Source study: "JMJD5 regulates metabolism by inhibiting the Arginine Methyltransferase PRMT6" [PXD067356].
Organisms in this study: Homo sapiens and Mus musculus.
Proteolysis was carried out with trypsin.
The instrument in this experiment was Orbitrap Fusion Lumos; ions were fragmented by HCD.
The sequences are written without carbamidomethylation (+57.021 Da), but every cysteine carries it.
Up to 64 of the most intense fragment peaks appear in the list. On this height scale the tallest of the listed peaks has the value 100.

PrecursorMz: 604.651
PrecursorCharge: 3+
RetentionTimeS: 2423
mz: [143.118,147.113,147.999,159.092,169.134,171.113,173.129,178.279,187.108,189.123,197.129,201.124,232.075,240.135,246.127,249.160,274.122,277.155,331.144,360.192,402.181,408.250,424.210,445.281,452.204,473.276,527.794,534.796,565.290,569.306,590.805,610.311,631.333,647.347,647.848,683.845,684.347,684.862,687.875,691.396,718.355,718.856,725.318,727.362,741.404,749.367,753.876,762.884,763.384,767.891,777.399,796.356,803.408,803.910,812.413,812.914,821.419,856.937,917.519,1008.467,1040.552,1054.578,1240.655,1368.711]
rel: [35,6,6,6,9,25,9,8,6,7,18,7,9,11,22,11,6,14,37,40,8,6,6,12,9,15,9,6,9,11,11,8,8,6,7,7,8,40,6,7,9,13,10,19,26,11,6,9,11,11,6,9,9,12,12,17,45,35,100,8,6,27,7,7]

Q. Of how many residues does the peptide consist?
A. It contains 17 residues.

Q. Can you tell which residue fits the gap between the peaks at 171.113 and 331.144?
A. A difference of 160.031 is observed; it matches cysteine (C) with carbamidomethylation, residue mass 160.031.

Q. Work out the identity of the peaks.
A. 189.123 = y2, 917.519 = y9, 1054.578 = y10, 527.794 = y10^2+, 1240.655 = y11, 1368.711 = y13, 684.862 = y13^2+, 741.404 = y14^2+, 821.419 = y15^2+, 856.937 = y16^2+, 171.113 = b2, 331.144 = b3, 610.311 = b11^2+, 812.413 = b15^2+, 647.347 = y12-H2O^2+, 803.408 = b15-H2O^2+, 143.118 = a2, 187.108 = SV internal, 232.075 = AC internal, 246.127 = CI-CO internal, 274.122 = CI internal, 402.181 = ACIG internal, 452.204 = GAWH internal, 159.092 = Imm-W, 647.848 = y12-H2O^2+ iso1, 803.910 = b15-H2O^2+ iso1, 812.914 = b15^2+ iso1

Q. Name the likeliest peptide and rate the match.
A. VACIGAWHPARVAFSVA
Certainty: 0.99

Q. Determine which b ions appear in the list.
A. b2, b3, b11 and b15.

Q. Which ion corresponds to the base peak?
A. The ion y9 accounts for m/z 917.519: the last 9 residues (PARVAFSVA), charge 1+.

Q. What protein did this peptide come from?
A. Large ribosomal subunit protein uL3 (RPL3, P39023, Homo sapiens), residues 251 to 267 (other genes whose proteins hold it: 1).

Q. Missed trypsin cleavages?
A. The sequence shows 1: after R11.